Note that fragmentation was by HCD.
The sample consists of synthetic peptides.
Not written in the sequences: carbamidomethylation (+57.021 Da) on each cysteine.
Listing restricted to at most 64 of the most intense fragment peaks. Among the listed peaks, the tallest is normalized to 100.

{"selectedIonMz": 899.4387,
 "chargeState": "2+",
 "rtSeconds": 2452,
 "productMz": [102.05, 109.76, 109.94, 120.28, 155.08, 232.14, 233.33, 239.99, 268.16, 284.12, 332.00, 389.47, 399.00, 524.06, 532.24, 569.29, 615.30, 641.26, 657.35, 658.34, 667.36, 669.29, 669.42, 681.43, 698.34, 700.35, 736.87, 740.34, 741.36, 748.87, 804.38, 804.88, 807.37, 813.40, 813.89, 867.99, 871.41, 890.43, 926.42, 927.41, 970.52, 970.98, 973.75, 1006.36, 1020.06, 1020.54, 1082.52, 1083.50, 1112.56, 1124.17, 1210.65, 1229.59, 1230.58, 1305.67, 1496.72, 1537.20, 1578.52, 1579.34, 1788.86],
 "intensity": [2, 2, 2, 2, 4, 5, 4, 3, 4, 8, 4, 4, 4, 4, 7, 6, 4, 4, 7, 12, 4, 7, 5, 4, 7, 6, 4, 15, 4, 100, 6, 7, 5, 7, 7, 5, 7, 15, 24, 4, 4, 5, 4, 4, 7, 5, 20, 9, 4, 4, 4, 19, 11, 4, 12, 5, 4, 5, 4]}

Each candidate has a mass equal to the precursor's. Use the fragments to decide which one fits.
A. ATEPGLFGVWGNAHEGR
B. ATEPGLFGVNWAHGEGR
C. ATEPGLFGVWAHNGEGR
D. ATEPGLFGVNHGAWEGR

Candidate C: ATEPGLFGVWAHNGEGR.

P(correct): 0.99
Fragment matches: 102.05 = immonium E, 155.08 = b2-H2O, 232.14 = y2, 284.12 = b3-H2O, 532.24 = y5, 569.29 = b6, 615.30 = y11²⁺, 669.29 = y6, 698.34 = b7-H2O, 700.35 = y13²⁺, 740.34 = y7, 748.87 = y14²⁺, 804.38 = y15-H2O²⁺, 804.88 = y15-NH3²⁺, 813.40 = y15²⁺, 890.43 = prec-H2O²⁺, 926.42 = y8, 1082.52 = y10, 1229.59 = y11, 1496.72 = y14